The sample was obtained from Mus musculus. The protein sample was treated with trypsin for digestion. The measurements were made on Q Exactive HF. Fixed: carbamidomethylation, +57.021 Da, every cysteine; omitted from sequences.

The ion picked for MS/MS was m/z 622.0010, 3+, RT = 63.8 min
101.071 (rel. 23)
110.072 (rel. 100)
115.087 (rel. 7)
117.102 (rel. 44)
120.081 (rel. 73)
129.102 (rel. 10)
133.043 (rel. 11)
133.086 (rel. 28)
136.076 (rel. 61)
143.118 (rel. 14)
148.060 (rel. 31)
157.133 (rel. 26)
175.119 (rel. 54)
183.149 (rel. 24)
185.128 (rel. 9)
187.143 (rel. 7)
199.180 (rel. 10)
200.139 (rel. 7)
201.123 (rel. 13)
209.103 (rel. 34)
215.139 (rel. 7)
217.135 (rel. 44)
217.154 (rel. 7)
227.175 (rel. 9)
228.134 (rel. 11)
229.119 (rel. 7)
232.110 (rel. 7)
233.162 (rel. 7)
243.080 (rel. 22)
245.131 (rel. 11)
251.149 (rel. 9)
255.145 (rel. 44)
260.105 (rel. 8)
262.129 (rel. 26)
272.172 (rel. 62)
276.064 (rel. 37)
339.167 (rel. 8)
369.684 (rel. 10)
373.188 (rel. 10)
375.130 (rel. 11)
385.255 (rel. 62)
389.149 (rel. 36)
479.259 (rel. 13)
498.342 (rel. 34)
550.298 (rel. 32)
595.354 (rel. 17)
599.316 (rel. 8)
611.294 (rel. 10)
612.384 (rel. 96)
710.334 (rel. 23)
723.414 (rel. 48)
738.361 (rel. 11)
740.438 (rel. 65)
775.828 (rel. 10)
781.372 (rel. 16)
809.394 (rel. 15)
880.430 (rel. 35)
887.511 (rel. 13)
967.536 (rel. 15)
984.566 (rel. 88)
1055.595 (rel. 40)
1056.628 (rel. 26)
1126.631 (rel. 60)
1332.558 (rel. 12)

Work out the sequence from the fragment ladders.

The precursor's neutral mass is 1862.981 Da, given m/z 622.0010 and charge 3+.

With water plus a proton (19.018) as the starting point, the y ladder from the C-terminus reads:
y1 175.119: +156.101 = R
y2 272.172: +97.053 = P
y3 385.255: +113.083 = L/I
y4 498.342: +113.087 = L/I
y5 612.384: +114.042 = N
y6 740.438: +128.054 = Q
y7 887.511: +147.073 = F
y8 984.566: +97.055 = P
y9 1055.595: +71.029 = A
y10 1126.631: +71.036 = A
Gap from the last y ion to MH+: 737.36 = residues not identified by this step

Take a proton (1.007) as the start and read the b series from the N-terminus:
b2 260.105: +259.098 = a gap that may be C(+57.02) + V, or M + Q (this step gives no order)
b3 375.130: +115.025 = D
b? 738.361: +363.231 = residues not identified by this step
b? 809.394: +71.033 = A
b? 880.430: +71.036 = A

Partial sequence: {259.098}D{363.231}AAPFQNLLPR. Each L may be isoleucine.

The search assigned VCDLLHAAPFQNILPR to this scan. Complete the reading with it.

259.098: VC[Carbamidomethyl], 259.099 by calculation
363.231: LLH, 363.227 by calculation
The whole peptide comes to 1862.983 Da, against 1862.981 measured.

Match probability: 0.99
Peak assignments:
y1 +R: 175.119
y2 +P: 272.172
y3 +L: 385.255
y4 +I: 498.342
y5 +N: 612.384
y6 +Q: 740.438
y7 +F: 887.511
y8 +P: 984.566
y9 +A: 1055.595
y10 +A: 1126.631
b2 +VC: 260.105
b3 +D: 375.130
b6 +LLH: 738.361
b6^2+: 369.684
b7 +A: 809.394
b8 +A: 880.430
y2-NH3: 255.145
y5-NH3: 595.354
y6-NH3: 723.414
y8-NH3: 967.536
a2: 232.110
internal LL-CO: 199.180
internal NI-CO: 200.139
internal DL-CO: 201.123
internal HA: 209.103
internal LL: 227.175
internal NI: 228.134
internal DL: 229.119
internal LH: 251.149
internal CD: 276.064
internal PFQ: 373.188
internal CDL: 389.149
internal DLLH: 479.259
imm. Q: 101.071
imm. H: 110.072
imm. F: 120.081
imm. C(cam): 133.043